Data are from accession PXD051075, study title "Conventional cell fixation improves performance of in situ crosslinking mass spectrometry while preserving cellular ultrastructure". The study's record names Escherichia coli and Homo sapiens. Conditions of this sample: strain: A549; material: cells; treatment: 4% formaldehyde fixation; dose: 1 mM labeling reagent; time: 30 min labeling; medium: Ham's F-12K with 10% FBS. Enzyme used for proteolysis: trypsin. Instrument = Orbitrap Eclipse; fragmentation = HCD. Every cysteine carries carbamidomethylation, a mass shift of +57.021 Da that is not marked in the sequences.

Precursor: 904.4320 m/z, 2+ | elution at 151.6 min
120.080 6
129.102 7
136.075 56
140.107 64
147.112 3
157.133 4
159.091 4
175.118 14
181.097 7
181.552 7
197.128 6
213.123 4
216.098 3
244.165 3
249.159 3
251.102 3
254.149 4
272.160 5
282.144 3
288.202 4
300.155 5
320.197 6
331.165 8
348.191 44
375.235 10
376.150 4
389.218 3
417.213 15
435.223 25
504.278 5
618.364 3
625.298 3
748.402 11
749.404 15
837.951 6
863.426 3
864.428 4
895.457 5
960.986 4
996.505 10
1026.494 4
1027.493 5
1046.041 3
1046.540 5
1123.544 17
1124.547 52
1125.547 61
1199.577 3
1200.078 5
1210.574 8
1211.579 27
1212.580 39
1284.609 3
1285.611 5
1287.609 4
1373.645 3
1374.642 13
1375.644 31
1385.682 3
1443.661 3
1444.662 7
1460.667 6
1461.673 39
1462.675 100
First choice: YK(prop)SYSPYDMLESIR (0.90)
Modified residues: propionylation on K2; Intensity explained: 29%; Backbone bonds with an ion: 11 of 13; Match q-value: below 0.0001; Observed mass: 1806.849 Da
Peaks accounted for: 175.118 is y1, 288.202 is y2, 375.235 is y3, 504.278 is y4, 748.402 is y6, 863.426 is y7, 1026.494 is y8, 1123.544 is y9, 1210.574 is y10, 1373.645 is y11, 1460.667 is y12, 348.191 is b2, 435.223 is b3, 331.165 is b2-NH3, 417.213 is b3-H2O, 320.197 is a2, 376.150 is PYD internal, 136.075 is imm(Y)